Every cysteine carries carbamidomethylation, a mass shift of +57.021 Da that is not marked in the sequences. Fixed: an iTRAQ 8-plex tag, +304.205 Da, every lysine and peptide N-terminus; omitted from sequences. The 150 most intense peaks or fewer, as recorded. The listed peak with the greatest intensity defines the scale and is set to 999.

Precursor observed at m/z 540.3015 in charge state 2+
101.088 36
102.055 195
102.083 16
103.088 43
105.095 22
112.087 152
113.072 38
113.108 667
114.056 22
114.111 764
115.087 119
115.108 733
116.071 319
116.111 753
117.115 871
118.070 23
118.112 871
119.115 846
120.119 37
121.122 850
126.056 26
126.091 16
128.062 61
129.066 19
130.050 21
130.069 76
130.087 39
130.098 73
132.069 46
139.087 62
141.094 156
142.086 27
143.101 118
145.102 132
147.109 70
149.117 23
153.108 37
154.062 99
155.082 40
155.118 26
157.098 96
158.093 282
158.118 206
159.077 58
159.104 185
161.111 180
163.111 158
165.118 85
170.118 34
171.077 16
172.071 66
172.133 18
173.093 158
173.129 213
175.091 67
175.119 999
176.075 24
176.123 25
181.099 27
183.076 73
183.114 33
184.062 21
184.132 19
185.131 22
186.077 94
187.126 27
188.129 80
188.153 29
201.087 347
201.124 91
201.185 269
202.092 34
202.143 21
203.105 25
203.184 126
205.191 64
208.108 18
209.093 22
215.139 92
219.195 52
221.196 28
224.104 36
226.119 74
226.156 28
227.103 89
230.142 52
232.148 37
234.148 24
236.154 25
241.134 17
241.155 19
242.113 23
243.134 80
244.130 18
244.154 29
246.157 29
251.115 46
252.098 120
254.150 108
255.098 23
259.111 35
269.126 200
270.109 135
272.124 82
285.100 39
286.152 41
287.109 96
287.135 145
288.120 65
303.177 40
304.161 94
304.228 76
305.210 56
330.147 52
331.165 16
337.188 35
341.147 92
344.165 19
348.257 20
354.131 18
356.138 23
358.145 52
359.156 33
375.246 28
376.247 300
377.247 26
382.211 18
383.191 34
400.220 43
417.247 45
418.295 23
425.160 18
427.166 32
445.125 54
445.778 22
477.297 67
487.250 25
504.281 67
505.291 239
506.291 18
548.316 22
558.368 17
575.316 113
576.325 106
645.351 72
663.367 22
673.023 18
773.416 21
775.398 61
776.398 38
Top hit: AEASLER 99%
Chemical formula: C38[13C]7H78N13[15N]O16; Mass error: -3.8 ppm; Matched intensity: 57%; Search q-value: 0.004; Residues the ladder does not order: none
Peaks accounted for: 175.12 is y1, 304.16 is y2, 417.25 is y3, 504.28 is y4, 575.32 is y5, 376.25 is b1, 505.29 is b2, 663.37 is b4, 158.09 is y1-NH3, 286.15 is y2-H2O, 287.14 is y2-NH3, 400.22 is y3-NH3, 487.25 is y4-NH3, 244.13 is y4-NH3(2+), 344.17 is y6-NH3(2+), 645.35 is b4-H2O, 348.26 is a1, 477.30 is a2, 270.11 is internal EAS-H2O, 288.12 is internal EAS, 102.06 is imm E, 112.09 is imm R-NH3, 305.21 is tag ion, 113.11 is reporter ion, 114.11 is reporter ion, 115.11 is reporter ion, 116.11 is reporter ion, 117.12 is reporter ion, 118.11 is reporter ion, 119.12 is reporter ion, 120.12 is reporter ion, 121.12 is reporter ion, 176.12 is y1 isotope, 377.25 is b1 isotope, 506.29 is b2 isotope

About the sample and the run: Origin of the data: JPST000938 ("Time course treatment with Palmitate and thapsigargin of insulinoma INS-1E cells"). Sample source (organism): Rattus rattus. Sample conditions: material: INS-1E insulinoma cells; strain: INS-1E. Proteolysis was carried out with trypsin. MS instrument: LTQ Orbitrap Velos | fragmentation: HCD.